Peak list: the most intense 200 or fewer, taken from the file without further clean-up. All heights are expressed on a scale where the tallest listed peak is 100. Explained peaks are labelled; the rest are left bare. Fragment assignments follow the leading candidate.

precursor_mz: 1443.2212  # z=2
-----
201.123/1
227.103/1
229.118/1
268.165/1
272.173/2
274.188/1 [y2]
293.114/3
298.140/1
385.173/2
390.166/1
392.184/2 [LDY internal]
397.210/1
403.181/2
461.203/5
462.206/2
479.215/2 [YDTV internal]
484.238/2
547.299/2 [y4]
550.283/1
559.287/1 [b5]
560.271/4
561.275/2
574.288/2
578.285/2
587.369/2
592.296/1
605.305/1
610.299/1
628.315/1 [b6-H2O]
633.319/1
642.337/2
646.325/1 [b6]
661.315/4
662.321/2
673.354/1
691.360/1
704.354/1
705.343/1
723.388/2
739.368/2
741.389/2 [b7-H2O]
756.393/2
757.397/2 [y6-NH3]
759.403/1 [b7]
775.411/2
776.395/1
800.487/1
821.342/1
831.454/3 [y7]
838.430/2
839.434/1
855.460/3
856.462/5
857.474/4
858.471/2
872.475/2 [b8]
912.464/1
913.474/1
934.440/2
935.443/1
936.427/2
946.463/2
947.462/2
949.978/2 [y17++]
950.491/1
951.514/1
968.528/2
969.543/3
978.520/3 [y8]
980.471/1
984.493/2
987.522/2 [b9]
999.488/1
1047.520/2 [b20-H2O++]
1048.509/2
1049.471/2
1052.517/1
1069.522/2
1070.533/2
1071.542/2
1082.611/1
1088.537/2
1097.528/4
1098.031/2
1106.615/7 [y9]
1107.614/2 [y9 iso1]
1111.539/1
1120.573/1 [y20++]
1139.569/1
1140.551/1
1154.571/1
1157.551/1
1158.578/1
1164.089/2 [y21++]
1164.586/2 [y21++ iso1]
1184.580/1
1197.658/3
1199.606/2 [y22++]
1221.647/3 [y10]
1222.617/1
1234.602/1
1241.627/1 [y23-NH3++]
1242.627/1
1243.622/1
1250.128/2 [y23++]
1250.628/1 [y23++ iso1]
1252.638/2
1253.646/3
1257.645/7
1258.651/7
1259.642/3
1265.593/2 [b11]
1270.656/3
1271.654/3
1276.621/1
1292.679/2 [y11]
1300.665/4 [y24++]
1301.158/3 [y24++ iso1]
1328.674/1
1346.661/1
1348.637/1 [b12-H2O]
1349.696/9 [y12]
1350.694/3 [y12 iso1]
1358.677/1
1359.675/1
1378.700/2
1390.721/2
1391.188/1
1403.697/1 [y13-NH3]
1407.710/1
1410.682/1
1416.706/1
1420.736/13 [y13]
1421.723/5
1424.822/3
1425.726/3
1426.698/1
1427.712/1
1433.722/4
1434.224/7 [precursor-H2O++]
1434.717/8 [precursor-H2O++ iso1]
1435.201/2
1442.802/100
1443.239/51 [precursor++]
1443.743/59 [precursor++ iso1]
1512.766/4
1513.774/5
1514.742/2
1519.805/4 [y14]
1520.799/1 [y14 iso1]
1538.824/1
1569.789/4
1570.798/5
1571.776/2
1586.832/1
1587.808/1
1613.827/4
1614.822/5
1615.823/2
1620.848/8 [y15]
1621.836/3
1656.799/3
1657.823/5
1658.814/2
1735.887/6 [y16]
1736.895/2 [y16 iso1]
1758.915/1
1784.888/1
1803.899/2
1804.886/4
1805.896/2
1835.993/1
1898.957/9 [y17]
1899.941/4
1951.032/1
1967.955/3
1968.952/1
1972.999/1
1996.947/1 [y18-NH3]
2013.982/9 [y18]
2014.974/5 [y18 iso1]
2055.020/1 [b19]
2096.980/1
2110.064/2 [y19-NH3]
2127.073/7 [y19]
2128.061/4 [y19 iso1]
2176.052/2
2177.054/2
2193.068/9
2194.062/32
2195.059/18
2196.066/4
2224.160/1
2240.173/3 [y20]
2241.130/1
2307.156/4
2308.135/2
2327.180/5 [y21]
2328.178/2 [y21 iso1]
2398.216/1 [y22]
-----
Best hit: WVTTASLLDYDTVAGADKFGNIC[Propionamide]VVR, likely
Precursor neutral mass: 2884.428 Da

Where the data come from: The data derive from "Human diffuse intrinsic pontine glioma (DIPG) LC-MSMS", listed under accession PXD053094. Origin (species): Homo sapiens. Proteolytic enzyme: trypsin. Fragmentation: HCD; instrument: Q Exactive HF.